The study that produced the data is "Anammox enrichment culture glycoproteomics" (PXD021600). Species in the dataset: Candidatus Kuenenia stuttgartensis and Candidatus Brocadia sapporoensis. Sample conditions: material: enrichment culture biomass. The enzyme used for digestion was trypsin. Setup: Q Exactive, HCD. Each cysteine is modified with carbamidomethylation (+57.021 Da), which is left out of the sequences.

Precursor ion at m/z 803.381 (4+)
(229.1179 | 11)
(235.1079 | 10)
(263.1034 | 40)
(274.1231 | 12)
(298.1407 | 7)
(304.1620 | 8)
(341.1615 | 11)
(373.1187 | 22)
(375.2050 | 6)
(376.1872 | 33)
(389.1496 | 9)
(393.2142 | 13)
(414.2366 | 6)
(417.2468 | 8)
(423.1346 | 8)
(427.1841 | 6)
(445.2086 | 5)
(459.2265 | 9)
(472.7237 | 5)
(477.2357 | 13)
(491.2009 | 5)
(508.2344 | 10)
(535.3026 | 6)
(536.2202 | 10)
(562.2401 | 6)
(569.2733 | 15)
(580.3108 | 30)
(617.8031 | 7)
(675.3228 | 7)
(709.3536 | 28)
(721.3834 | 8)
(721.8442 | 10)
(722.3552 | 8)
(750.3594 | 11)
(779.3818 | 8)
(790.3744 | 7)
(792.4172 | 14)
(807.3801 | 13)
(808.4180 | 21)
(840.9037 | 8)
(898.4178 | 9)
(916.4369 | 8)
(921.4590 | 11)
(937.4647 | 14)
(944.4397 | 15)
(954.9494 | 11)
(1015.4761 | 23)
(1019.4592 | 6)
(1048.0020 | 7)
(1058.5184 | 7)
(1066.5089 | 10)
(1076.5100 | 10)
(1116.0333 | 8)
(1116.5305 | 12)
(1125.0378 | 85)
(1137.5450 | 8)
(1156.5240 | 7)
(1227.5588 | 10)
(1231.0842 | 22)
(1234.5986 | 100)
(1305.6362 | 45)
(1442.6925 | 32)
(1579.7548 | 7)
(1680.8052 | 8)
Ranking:
  TIFDLCPDPGWLDTHHAPAEEVEYIER | near certain
Modified residues: only the fixed ones | Theoretical neutral mass: 3209.4764 Da | Explained intensity: 76% | Order not fixed by the main ion series: T1-D4, L5-C6, P7-D8, W11-L12, E26-R27
Annotation:
y10: 1234.60
y19++: 1125.04
y11: 1305.64
int FD: 263.10
int IFD: 376.19
y12: 1442.69
y4: 580.31
y5: 709.35
int CPD: 373.12
y21++: 1231.08
y6: 808.42
y9++: 569.27
y7: 937.46
b4: 477.24
y19-NH3++: 1116.53
int LC: 274.12
int PGW: 341.16
int DL: 229.12
y18++: 1076.51
y12++: 721.84
int FD-CO: 235.11
int FDLC: 536.22
y8: 1066.51
int DLC: 389.15
b4-H2O: 459.23
y15++: 898.42
y14: 1680.81
y3: 417.25
y9: 1137.55
y19-H2O++: 1116.03
y14++: 840.90
y2: 304.16
y13: 1579.75
y10++: 617.80
y17++: 1048.00
y13++: 790.37
int PAE: 298.14
int PAEE: 427.18
int DTHH: 491.20